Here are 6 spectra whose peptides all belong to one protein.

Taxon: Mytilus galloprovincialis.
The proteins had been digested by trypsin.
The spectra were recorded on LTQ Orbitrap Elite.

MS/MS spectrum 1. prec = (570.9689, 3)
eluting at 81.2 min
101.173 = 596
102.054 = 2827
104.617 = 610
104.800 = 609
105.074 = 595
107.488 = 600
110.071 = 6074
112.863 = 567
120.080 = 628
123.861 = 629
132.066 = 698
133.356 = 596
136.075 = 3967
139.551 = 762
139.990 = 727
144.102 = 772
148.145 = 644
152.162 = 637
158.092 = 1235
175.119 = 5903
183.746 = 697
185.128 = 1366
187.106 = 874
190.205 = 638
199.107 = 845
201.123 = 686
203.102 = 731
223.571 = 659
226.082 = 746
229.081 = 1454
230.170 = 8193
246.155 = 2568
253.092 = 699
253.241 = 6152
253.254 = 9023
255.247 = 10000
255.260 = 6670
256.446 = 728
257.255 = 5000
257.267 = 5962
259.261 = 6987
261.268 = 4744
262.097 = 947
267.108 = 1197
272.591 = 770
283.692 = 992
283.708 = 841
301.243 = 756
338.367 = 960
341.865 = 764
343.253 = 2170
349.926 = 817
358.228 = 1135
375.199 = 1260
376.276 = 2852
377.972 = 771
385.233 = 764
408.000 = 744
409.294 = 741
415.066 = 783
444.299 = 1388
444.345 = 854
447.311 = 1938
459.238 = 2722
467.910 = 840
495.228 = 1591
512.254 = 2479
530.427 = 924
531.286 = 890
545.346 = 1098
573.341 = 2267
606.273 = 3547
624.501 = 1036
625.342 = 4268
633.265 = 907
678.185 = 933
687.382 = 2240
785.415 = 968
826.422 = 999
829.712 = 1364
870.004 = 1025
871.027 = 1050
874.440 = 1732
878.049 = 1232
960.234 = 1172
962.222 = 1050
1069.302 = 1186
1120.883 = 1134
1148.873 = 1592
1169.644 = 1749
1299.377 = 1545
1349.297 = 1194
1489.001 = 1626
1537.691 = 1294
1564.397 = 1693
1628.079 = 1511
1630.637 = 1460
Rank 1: [TMT6plex]-LTENEGNVLHEAR
Confidence: near certain
Alternatives: none
Explained peaks: 102.054 (Imm-E), 110.071 (Imm-H), 158.092 (y1-NH3), 175.119 (y1), 230.170 (whole tag), 246.155 (y2), 343.253 (b1), 375.199 (y3), 444.299 (b2), 495.228 (y4-NH3), 512.254 (y4), 545.346 (a3), 573.341 (b3), 625.342 (y5), 687.382 (b4)

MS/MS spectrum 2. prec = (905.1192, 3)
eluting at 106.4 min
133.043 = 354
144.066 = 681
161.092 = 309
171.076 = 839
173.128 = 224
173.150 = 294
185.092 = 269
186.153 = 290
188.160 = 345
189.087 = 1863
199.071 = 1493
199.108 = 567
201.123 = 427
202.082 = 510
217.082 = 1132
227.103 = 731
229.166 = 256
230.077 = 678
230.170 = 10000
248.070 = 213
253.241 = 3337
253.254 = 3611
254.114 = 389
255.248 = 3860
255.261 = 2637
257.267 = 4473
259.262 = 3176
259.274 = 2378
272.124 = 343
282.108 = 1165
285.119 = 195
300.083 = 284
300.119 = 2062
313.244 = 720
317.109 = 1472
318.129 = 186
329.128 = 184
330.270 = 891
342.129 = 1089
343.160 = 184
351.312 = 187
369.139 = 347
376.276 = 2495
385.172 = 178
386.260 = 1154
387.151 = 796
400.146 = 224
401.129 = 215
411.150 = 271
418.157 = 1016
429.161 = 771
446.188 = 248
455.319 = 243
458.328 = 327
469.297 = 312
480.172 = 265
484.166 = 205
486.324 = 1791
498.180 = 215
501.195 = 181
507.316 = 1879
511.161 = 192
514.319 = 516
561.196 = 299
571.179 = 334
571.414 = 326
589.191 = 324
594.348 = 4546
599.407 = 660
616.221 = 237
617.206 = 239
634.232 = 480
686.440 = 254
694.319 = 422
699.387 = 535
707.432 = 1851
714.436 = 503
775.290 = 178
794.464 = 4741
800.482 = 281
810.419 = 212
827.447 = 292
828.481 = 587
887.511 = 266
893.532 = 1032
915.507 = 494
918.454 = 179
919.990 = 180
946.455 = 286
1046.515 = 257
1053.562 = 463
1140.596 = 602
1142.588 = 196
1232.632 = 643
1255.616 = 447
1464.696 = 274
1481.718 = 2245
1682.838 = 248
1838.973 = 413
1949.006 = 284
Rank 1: DTTSNDIQK[TMT6plex]PEDSC[Carbamidomethyl]VSLSMK[TMT6plex]
Confidence: near certain
Alternatives: none
Explained peaks: 133.043 (Imm-C(cam)), 189.087 (a2), 199.071 (b2-H2O), 217.082 (b2), 230.170 (whole tag), 300.119 (b3-H2O), 317.109 (internal SND), 318.129 (b3), 342.129 (internal PED), 343.160 (internal NDI), 376.276 (y1), 387.151 (b4-H2O), 418.157 (internal TSND), 429.161 (internal PEDS), 501.195 (b5-H2O), 507.316 (y2), 589.191 (internal PEDSC[Carbamidomethyl]), 594.348 (y3), 599.407 (internal IQK[TMT6plex]), 616.221 (b6-H2O), 617.206 (b6-NH3), 634.232 (b6), 699.387 (internal K[TMT6plex]PED), 707.432 (y4), 714.436 (internal DIQK[TMT6plex]), 794.464 (y5), 893.532 (y6), 919.990 (y12++), 1053.562 (y7), 1140.596 (y8), 1232.632 (b9), 1255.616 (y9), 1464.696 (y11-NH3), 1481.718 (y11), 1838.973 (y12), 1949.006 (y13-H2O)

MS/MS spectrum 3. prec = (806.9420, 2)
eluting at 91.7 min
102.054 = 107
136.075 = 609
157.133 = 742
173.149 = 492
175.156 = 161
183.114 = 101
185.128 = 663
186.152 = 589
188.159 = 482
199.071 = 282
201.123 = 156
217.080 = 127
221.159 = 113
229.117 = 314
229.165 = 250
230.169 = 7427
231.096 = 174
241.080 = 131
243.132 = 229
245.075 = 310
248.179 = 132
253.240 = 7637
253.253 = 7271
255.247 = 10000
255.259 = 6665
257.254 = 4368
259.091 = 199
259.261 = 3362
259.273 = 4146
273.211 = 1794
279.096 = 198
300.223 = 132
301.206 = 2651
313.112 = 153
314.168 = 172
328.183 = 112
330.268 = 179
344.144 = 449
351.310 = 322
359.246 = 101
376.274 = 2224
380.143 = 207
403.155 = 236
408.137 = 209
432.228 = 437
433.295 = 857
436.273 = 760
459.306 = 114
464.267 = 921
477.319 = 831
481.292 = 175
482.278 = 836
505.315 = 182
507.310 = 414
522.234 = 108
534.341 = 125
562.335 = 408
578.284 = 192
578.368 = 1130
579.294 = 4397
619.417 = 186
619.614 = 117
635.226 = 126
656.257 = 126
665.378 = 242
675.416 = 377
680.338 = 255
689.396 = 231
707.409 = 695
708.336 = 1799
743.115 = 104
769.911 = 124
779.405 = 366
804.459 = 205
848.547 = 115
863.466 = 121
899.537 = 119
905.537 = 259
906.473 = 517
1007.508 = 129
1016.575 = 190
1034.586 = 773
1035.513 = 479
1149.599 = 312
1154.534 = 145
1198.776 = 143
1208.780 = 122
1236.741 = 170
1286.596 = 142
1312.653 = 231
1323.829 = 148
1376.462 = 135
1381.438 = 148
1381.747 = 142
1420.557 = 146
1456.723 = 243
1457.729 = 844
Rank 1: [TMT6plex]-AYN[Deamidated]EVVETTK[TMT6plex]
Confidence: near certain
Alternatives: none
Explained peaks: 102.054 (Imm-E), 136.075 (Imm-Y), 230.169 (whole tag), 273.211 (a1), 301.206 (b1), 328.183 (internal EVV), 344.144 (internal N[Deamidated]EV), 359.246 (y1-NH3), 376.274 (y1), 408.137 (internal YN[Deamidated]E), 436.273 (a2), 459.306 (y2-H2O), 464.267 (b2), 477.319 (y2), 578.368 (y3), 579.294 (b3), 680.338 (a4), 689.396 (y4-H2O), 707.409 (y4), 708.336 (b4), 905.537 (y6), 906.473 (b6), 1016.575 (y7-H2O), 1034.586 (y7), 1035.513 (b7)

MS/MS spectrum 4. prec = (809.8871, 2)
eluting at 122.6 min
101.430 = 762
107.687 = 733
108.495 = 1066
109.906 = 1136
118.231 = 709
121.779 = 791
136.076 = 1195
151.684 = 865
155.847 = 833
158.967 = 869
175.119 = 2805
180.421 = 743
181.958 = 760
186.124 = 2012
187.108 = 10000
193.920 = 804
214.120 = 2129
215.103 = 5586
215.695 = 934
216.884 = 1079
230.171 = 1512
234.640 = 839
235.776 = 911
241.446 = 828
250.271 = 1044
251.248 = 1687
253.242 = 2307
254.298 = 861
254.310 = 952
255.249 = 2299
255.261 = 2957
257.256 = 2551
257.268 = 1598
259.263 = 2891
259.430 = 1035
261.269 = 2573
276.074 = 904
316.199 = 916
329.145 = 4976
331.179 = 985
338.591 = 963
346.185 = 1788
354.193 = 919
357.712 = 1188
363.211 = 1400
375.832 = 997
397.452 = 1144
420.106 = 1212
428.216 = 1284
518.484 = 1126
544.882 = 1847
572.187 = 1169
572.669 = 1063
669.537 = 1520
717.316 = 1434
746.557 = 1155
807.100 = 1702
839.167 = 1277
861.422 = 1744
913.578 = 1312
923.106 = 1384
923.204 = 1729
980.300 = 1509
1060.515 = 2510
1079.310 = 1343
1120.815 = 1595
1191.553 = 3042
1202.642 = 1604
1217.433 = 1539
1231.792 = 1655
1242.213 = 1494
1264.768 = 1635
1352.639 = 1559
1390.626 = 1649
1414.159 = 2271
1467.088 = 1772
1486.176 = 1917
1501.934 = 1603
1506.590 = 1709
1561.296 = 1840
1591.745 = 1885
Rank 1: DVNVMAQTWEVGNR
Confidence: near certain
Alternatives: none
Explained peaks: 175.119 (y1), 187.108 (a2), 215.103 (b2), 329.145 (b3), 346.185 (y3), 428.216 (b4), 861.422 (y7), 1060.515 (y9), 1191.553 (y10)

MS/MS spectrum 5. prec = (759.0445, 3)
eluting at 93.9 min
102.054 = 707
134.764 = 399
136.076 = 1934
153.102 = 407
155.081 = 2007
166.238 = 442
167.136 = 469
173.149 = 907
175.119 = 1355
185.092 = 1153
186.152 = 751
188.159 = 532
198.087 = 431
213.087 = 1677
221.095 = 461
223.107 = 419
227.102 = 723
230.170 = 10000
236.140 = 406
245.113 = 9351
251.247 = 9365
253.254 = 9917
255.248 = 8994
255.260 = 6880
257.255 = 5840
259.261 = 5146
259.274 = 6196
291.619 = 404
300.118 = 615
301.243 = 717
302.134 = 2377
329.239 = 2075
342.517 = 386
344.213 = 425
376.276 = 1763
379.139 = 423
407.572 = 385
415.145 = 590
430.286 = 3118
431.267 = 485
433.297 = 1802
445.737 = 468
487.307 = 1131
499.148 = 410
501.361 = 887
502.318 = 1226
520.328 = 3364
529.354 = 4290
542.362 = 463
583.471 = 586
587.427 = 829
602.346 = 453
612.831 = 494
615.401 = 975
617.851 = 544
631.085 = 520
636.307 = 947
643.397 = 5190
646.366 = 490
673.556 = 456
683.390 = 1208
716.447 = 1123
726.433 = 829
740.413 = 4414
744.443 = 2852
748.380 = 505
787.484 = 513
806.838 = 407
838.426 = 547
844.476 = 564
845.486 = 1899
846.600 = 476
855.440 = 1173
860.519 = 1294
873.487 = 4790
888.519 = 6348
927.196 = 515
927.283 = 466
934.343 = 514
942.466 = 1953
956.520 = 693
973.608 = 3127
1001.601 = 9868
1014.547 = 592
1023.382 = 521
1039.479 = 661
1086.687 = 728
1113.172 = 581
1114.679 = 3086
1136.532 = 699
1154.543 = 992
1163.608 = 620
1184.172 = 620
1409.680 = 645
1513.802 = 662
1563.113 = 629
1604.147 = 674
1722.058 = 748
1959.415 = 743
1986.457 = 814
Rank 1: [TMT6plex]-VTVNTEM[Oxidation]TPDSN[Deamidated]GYSGK[TMT6plex]
Confidence: near certain
Alternatives: none
Explained peaks: 102.054 (Imm-E), 136.076 (Imm-Y), 230.170 (whole tag), 300.118 (internal PDS), 301.243 (a1), 329.239 (b1), 376.276 (y1), 415.145 (internal PDSN[Deamidated]), 430.286 (b2), 433.297 (y2), 501.361 (a3), 502.318 (y3-H2O), 520.328 (y3), 529.354 (b3), 615.401 (a4), 643.397 (b4), 683.390 (y4), 716.447 (a5), 726.433 (b5-H2O), 740.413 (y5), 744.443 (b5), 845.486 (a6), 855.440 (y6), 873.487 (b6), 942.466 (y7), 956.520 (b7-CH4SO), 1039.479 (y8-H2O), 1136.532 (y9-H2O), 1154.543 (y9)

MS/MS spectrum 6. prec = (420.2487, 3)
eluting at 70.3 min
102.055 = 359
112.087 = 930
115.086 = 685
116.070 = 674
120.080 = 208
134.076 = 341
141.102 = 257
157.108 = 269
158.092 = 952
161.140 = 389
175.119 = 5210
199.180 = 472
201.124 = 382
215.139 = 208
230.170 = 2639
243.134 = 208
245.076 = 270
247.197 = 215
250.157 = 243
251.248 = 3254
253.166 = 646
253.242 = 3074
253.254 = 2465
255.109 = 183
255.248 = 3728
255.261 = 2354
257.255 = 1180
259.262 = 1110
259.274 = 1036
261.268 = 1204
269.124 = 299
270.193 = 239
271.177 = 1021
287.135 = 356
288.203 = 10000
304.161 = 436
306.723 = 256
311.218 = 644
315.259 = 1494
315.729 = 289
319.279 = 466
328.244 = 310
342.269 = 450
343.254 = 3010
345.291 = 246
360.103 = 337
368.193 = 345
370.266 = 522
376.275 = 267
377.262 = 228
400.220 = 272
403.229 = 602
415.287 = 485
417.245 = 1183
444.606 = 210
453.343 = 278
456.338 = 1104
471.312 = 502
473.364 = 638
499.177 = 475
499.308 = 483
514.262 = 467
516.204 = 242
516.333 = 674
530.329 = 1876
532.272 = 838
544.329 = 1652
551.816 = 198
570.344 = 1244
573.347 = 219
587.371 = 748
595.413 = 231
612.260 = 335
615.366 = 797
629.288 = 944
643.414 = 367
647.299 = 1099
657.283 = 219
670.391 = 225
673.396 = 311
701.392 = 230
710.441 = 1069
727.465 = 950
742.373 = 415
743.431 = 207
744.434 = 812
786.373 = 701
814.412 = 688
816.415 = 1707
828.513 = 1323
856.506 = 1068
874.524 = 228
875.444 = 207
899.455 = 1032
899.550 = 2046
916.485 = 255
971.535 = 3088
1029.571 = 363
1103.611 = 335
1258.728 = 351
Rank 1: [TMT6plex]-IIRDEDIR
Confidence: near certain
Alternatives: none
Explained peaks: 102.055 (Imm-E), 112.087 (Imm-R-NH3), 157.108 (y1-H2O), 158.092 (y1-NH3), 175.119 (y1), 230.170 (whole tag), 270.193 (y2-H2O), 271.177 (y2-NH3), 288.203 (y2), 306.723 (b3++), 315.259 (a1), 343.254 (b1), 360.103 (internal DED), 403.229 (y3), 456.338 (b2), 514.262 (y4-H2O), 516.204 (internal RDED), 532.272 (y4), 595.413 (b3-NH3), 629.288 (y5-H2O), 647.299 (y5), 710.441 (b4-NH3), 727.465 (b4), 786.373 (y6-NH3), 828.513 (a5), 856.506 (b5), 899.455 (y7-NH3), 916.485 (y7), 971.535 (b6), 1258.728 (p)

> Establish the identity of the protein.
VWFD domain-containing protein (MGAL_10B075027, A0A8B6DL53).